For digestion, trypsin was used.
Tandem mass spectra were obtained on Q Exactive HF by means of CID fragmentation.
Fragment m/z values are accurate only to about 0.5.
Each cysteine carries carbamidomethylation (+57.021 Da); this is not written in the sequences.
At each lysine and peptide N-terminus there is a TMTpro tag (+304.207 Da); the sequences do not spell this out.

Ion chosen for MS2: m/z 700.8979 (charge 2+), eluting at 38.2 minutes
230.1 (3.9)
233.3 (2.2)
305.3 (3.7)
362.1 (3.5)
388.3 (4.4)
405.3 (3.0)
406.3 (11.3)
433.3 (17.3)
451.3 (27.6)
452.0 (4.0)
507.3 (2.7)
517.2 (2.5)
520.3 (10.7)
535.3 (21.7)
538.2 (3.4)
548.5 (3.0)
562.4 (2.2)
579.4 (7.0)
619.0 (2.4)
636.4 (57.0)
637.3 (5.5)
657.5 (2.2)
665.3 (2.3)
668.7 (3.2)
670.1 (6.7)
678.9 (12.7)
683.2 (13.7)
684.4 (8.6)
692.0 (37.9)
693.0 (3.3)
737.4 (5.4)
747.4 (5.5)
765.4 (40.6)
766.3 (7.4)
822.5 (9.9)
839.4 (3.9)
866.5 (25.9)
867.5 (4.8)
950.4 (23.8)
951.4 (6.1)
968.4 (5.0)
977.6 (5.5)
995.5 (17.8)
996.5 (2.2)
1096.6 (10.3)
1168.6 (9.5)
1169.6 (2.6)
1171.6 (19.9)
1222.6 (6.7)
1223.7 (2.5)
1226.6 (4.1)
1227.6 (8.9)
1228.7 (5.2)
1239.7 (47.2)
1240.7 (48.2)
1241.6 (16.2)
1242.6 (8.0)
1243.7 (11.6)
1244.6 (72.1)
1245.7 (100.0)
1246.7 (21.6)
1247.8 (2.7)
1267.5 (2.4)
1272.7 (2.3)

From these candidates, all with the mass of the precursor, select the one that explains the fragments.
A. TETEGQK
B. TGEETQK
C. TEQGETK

Choose A, TETEGQK. The matched b and y ions number 11 for A, 7 for B and 7 for C.

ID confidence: very high
Ion assignments: 451.3 -> y1, 579.4 -> y2, 866.5 -> y5, 995.5 -> y6, 406.3 -> b1, 535.3 -> b2, 822.5 -> b5, 950.4 -> b6, 433.3 -> y1-H2O, 562.4 -> y2-NH3, 977.6 -> y6-H2O, 507.3 -> a2, 737.4 -> a4, 636.4 -> y3 or b3, 765.4 -> y4 or b4, 692.0 -> p-H2O++, 867.5 -> y5 iso1, 951.4 -> b6 iso1, 996.5 -> y6 iso1